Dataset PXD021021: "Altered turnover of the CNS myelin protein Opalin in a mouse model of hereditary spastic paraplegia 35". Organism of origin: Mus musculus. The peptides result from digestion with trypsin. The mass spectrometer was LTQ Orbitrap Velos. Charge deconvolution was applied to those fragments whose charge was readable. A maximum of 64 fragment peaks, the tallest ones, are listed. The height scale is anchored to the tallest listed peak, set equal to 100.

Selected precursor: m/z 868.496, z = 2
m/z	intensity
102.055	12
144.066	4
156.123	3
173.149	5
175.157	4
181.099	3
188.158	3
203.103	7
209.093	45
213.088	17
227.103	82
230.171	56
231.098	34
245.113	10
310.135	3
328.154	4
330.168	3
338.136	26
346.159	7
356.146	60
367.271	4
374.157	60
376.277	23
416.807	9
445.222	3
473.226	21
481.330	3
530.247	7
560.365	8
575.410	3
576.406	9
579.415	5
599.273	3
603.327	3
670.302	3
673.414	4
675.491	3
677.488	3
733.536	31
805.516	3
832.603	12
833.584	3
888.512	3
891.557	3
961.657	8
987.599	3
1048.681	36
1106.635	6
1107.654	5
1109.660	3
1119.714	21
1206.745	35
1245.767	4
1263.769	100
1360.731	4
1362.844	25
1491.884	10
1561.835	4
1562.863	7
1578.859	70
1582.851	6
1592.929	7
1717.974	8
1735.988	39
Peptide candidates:
  (ac)-TTEVGSASEVK(tmt)K(tmt) (confidence 0.99)
Mods: acetylation on the N-terminus, a TMT 6/10/11-plex tag on K11 and a TMT 6/10/11-plex tag on K12 | Calculated mass: 1734.9769 Da | Precursor neutral mass: 1734.977 Da
Annotation:
102.055 → Imm-E
144.066 → b1
203.103 → TE-CO internal
213.088 → TE-H2O internal
227.103 → b2-H2O
230.171 → tag ion
231.098 → TE internal
245.113 → b2
330.168 → TEV internal
346.159 → a3
356.146 → b3-H2O
374.157 → b3
376.277 → y1
473.226 → b4
530.247 → b5
560.365 → y6++
599.273 → b6-H2O
670.302 → b7-H2O
673.414 → y9-NH3++
733.536 → y2
832.603 → y3
1048.681 → y5
1119.714 → y6
1206.745 → y7
1245.767 → y8-H2O
1263.769 → y8
1360.731 → b11
1362.844 → y9
1491.884 → y10
1592.929 → y11
1735.988 → prec